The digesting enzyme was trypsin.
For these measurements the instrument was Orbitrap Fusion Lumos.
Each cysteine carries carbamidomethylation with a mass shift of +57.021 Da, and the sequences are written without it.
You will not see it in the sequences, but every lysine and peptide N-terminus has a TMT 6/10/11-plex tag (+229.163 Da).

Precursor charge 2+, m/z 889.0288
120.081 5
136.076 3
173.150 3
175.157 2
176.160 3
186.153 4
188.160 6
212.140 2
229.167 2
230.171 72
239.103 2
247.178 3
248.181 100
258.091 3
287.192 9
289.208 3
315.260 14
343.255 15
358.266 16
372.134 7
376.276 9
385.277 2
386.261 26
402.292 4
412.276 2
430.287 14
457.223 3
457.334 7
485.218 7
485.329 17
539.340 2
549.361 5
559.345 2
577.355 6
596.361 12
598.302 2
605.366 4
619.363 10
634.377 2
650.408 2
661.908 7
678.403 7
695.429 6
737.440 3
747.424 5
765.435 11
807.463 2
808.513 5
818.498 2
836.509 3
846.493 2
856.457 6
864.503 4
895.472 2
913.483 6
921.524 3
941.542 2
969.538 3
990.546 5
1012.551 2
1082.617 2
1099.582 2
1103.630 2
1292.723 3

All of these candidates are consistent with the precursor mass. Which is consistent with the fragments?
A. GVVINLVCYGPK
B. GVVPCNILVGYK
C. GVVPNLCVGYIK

Option B, GVVPCNILVGYK. Matches (b and y ions) = 5 for A, 12 for B and 7 for C.

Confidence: 99%
Fragment matches:
230.171: whole tag
386.261: b2
485.329: b3
358.266: a2
596.361: y3
287.192: b1
376.276: y1
485.218: PCNI internal
678.403: y4-NH3
372.134: PCN internal
457.334: a3
856.457: b6
695.429: y4
808.513: y5
1292.723: y9
969.538: b7
136.076: immonium Y
941.542: a7
539.340: y2
598.302: PCNIL internal
1082.617: b8